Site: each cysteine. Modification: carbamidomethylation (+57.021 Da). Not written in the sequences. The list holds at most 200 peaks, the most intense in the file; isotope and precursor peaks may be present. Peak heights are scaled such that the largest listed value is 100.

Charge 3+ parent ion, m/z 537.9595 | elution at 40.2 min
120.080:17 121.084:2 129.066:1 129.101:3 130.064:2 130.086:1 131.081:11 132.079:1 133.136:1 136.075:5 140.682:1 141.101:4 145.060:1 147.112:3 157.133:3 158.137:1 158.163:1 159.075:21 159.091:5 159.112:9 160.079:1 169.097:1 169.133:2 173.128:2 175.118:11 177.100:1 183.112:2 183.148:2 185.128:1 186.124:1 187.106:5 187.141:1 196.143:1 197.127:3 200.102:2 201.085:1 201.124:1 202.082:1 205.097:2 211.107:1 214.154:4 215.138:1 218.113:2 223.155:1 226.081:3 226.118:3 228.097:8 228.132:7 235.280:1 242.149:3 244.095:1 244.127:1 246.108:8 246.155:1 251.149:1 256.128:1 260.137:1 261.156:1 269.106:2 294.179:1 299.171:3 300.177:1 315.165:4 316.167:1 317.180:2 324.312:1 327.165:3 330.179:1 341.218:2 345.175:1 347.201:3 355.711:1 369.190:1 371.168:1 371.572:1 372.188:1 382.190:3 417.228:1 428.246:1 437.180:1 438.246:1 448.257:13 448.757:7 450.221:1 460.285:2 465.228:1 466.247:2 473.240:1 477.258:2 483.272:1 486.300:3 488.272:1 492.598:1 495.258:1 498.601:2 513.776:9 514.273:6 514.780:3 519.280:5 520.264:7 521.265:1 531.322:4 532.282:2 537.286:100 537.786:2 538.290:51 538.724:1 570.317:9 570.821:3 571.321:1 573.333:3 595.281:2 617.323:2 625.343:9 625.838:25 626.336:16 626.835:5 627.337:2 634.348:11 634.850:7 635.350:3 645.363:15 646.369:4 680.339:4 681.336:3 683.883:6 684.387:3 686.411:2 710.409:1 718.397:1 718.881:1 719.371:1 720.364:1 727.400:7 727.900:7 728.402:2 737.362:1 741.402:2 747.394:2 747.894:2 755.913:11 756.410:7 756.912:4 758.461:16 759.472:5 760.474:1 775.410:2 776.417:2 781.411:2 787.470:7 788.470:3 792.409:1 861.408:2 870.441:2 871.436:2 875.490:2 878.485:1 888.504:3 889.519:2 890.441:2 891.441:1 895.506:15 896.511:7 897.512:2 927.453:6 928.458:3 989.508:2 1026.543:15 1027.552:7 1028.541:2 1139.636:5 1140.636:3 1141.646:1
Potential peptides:
1) TGSVQIMHLNALTAR, 99%
Modifications: none
Molecular formula: C68H118N22O21S
Calculated mass: 1610.8563 Da
Precursor mass error: +0.3 ppm
Backbone bonds with an ion: 13 of 14
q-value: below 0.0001
Precursor neutral mass: 1610.857 Da
Order not shown by the fragments: H8-L9
Explained peaks:
y1 +R	175.12
y2 +A	246.16
y3 +T	347.20
y4 +L	460.29
y5 +A	531.32
y6 +N	645.36
y8 +HL	895.51
y8^2	448.26
y9 +M	1026.54
y9^2	513.78
y10 +I	1139.64
y10^2	570.32
y11^2 +Q	634.35
y12^2 +V	683.88
y13^2 +S	727.40
y14^2 +G	755.91
b2 +TG	159.08
b3 +S	246.11
b4 +V	345.18
b5 +Q	473.24
b14^2	719.37
y3-17	330.18
y8-17	878.49
y11-18^2	625.34
y11-17^2	625.84
y13-18^2	718.40
y13-17^2	718.88
y14-17^2	747.39
b3-18	228.10
b4-18	327.17
a2	131.08
a3	218.11
a4	317.18
precursor-17^3	532.28
int. GS	145.06
int. AL-28	157.13
int. SV-28	159.11
int. SV-18	169.10
int. AL	185.13
int. SV	187.11
int. LT-18	197.13
int. QI-28	214.15
int. LT	215.14
int. HL-28	223.16
int. GSV-18	226.12
int. VQ	228.13
int. QI	242.15
int. GSV	244.13
int. HL	251.15
int. MH	269.11
int. LNA	299.17
int. SVQ	315.17
int. VQI	341.22
int. GSVQ	372.19
int. IMH	382.19
int. SVQI	428.25
int. AL-28 13C	158.14
b2 13C	160.08
int. LNA 13C	300.18
int. SVQ 13C	316.17
y8^2 13C	448.76
y9^2 13C	514.27
y9^2 13C2	514.78
y10^2 13C	570.82
y10^2 13C2	571.32
y11-17^2 13C	626.34
y11-17^2 13C2	626.84
y11-17^2 13C3	627.34
y11^2 13C	634.85
y11^2 13C2	635.35
y6 13C	646.37
y12^2 13C	684.39
y13^2 13C	727.90
y13^2 13C2	728.40
y14-17^2 13C	747.89
y14^2 13C	756.41
y14^2 13C2	756.91
y8 13C	896.51
y8 13C2	897.51
y9 13C	1027.55
y10 13C	1140.64
y10 13C2	1141.65

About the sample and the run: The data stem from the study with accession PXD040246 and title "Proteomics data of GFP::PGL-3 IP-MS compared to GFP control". Organism: Caenorhabditis elegans. Sample conditions: material: embryos; treatment: heat stress (26 °C); extract: GFP-Trap immunoprecipitation. Peptides were generated by digestion with trypsin. Run on Orbitrap Exploris 480, fragmented with HCD.